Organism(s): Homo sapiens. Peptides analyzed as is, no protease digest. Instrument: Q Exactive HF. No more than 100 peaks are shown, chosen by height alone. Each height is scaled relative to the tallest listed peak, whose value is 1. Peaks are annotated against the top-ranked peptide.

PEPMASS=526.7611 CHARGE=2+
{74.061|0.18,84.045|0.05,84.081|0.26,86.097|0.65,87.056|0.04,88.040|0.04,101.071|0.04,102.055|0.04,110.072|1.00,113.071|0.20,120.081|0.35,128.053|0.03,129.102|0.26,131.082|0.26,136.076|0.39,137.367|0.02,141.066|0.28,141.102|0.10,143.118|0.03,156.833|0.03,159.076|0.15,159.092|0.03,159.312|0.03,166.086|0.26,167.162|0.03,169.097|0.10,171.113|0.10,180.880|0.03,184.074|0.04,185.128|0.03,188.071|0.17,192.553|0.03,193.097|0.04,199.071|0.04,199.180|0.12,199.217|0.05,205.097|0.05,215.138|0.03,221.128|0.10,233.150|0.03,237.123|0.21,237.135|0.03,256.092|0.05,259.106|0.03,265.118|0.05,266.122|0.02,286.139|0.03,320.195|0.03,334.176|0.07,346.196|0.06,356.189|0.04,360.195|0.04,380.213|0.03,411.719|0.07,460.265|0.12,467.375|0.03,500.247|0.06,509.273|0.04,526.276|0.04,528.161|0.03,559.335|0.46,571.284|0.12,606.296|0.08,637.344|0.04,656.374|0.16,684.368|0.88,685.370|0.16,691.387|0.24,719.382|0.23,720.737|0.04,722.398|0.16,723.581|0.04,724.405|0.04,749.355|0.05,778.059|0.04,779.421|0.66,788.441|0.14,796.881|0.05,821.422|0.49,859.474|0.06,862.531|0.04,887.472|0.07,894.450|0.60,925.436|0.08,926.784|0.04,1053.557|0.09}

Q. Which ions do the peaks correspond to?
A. [(205.097, "y1"), (460.265, "y3"), (559.335, "y4"), (722.398, "y5"), (779.421, "y6"), (894.450, "y7"), (159.076, "b2"), (749.355, "b7"), (141.066, "b2-H2O"), (256.092, "b3-H2O"), (131.082, "a2"), (74.061, "T immonium"), (88.040, "D immonium"), (136.076, "Y immonium"), (159.092, "W immonium")]

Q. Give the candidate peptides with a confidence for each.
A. GTDGYVRVW [99%]

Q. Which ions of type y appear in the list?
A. y1, y3, y4, y5, y6 and y7.

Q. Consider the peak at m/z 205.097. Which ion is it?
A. That peak, m/z 205.097, is y1: the last residue (W), charge 1+.

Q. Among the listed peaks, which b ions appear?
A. b2 and b7.